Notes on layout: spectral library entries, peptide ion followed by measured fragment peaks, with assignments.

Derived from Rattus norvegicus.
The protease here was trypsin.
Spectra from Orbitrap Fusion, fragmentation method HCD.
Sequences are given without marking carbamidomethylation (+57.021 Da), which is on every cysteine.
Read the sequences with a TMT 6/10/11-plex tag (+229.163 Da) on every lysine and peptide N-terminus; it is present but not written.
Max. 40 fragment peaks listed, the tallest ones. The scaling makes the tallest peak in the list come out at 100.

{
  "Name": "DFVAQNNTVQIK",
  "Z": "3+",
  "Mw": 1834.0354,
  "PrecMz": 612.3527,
  "peaks": [[591.334, 100, "b3"], [376.276, 88, "y1"], [662.371, 74, "b4"], [492.266, 65, "b2"], [617.419, 62, "y3"], [489.360, 55, "y2"], [790.430, 40, "b5"], [230.170, 33, "cleaved tag"], [600.392, 27, "y3-NH3"], [345.197, 26, "b1"], [716.487, 24, "y4"], [563.340, 22, "a3"], [464.271, 17, "a2"], [904.473, 14, "b6"], [679.398, 10], [300.208, 10], [599.408, 9, "y3-H2O"], [197.128, 8], [312.130, 8], [762.435, 8, "a5"], [1018.515, 6, "b7"], [634.377, 6, "a4"], [198.087, 6, "internal NT-H2O"], [295.104, 5], [248.181, 5], [551.280, 5], [216.098, 5, "internal NT"], [173.128, 5], [200.103, 5, "internal AQ"], [817.534, 5, "y5"], [229.093, 4, "internal NN"], [542.768, 4], [1101.552, 4, "b8-H2O"], [331.689, 4], [120.081, 4, "imm(F)"], [226.082, 4], [406.136, 4], [278.077, 4], [212.066, 4], [1001.489, 4, "b7-NH3"]]
}
Probability correct: 99%

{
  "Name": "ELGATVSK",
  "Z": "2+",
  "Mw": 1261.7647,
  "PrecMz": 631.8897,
  "peaks": [[230.170, 100, "cleaved tag"], [849.394, 65], [463.308, 63, "y2"], [359.213, 59, "b1"], [560.361, 47], [721.336, 46], [376.276, 40, "y1"], [920.431, 38], [701.404, 33, "b5"], [331.218, 28, "a1"], [1104.647, 26], [791.483, 23, "y6"], [529.319, 22, "b3"], [600.356, 22, "b4"], [472.297, 21, "b2"], [904.567, 19, "y7"], [1107.656, 16], [663.424, 16, "y4"], [562.377, 16, "y3"], [892.437, 15], [425.201, 14], [800.472, 14, "b6"], [991.469, 12], [572.361, 11, "a4"], [444.302, 11, "a2"], [356.225, 11], [792.373, 11], [320.707, 10], [355.724, 10], [683.393, 10, "b5-H2O"], [396.690, 9], [188.159, 9], [460.720, 8], [782.463, 8, "b6-H2O"], [280.684, 8], [367.271, 8], [370.223, 8], [673.408, 8, "a5"], [320.205, 7], [622.885, 7, "p-H2O++"]]
}
Probability correct: 99%

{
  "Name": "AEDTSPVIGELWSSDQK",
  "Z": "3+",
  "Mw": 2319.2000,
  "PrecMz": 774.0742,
  "peaks": [[230.170, 100, "cleaved tag"], [929.479, 64, "b7"], [733.358, 62, "b5"], [376.277, 61, "y1"], [159.092, 55, "imm(W)"], [715.347, 49, "b5-H2O"], [504.335, 47, "y2"], [793.426, 40, "y5"], [545.277, 33, "b3"], [248.181, 29], [120.081, 27], [181.598, 24], [706.395, 23, "y4"], [900.536, 22], [979.505, 20, "y6"], [136.075, 20], [175.119, 20], [169.133, 19, "internal PV-CO"], [646.325, 18, "b4"], [901.483, 17, "a7"], [1228.626, 17, "b10"], [487.308, 16, "y2-NH3"], [217.134, 14], [213.087, 12], [530.352, 12], [501.287, 12], [197.129, 11, "internal PV"], [187.071, 10, "internal GE"], [301.207, 10, "b1"], [430.250, 10, "b2"], [489.360, 10], [300.155, 9, "internal IGE"], [406.705, 9], [659.394, 9], [413.131, 9], [1099.578, 9, "b9"], [349.172, 9], [257.077, 9], [1042.553, 8, "b8"], [212.103, 8]]
}
Probability correct: 99%